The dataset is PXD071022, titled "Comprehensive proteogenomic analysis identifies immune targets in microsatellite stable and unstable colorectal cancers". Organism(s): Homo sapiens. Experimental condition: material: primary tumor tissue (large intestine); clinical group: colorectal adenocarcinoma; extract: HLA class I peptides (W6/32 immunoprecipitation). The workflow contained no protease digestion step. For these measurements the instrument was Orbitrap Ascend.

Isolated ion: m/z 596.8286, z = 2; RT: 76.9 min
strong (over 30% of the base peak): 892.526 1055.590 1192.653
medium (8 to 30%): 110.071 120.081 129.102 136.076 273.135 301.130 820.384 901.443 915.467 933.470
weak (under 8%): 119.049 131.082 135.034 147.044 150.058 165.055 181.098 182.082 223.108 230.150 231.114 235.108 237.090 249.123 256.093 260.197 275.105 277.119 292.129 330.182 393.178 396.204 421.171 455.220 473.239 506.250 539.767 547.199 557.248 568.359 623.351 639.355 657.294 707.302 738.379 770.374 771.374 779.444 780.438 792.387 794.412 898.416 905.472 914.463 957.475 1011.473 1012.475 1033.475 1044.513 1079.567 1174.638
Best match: HYLNIRYTL
Match probability: 0.90
Modified residues: none
Calculated mass: 1191.6400 Da
Precursor mass error: +2.2 ppm
Intensity explained: 51%
Bonds covered: 3 of 8
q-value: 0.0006
Measured neutral mass: 1191.643 Da
Residues the ladder does not order: N4-L9
Fragment ions:
110.071,immonium H
136.076,immonium Y
273.135,a2
301.130,b2
396.204,b3-H2O
779.444,y6
892.526,y7
1044.513,b8-NH3
1055.590,y8
1192.653,precursor